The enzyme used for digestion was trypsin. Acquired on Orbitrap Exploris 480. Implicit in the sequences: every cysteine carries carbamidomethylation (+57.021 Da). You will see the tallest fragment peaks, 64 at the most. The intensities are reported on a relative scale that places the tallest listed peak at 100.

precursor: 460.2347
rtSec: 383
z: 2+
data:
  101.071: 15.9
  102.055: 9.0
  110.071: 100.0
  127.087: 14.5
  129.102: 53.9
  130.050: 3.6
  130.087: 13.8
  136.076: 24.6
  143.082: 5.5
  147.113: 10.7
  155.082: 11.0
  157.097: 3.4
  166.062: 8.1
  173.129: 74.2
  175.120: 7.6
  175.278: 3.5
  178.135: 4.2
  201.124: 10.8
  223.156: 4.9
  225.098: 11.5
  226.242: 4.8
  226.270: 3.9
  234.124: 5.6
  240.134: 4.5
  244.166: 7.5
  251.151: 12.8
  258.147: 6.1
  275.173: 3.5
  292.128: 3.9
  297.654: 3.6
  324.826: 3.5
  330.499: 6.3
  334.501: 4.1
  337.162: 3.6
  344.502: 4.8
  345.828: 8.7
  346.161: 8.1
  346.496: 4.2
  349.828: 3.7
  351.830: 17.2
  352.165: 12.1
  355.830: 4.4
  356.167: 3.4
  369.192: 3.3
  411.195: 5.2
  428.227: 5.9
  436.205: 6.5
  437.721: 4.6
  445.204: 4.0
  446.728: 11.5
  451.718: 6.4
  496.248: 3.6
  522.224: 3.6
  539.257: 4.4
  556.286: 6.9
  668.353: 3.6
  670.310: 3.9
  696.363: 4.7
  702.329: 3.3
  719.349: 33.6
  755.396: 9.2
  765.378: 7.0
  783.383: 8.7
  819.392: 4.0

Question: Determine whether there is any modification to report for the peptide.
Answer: Yes, record oxidation on H5.

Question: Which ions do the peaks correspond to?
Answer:
- 101.071: immonium Q
- 110.071: immonium H
- 129.102: y1-H2O
- 130.087: y1-NH3
- 136.076: immonium Y
- 147.113: y1
- 173.129: a2
- 201.124: b2
- 258.147: y2-NH3
- 275.173: y2
- 292.128: internal-YQ
- 428.227: y3
- 539.257: y4-NH3
- 556.286: y4
- 702.329: y5-NH3
- 719.349: y5

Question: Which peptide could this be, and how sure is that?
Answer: TVYQH[Oxidation]QK
Confidence: high, 90%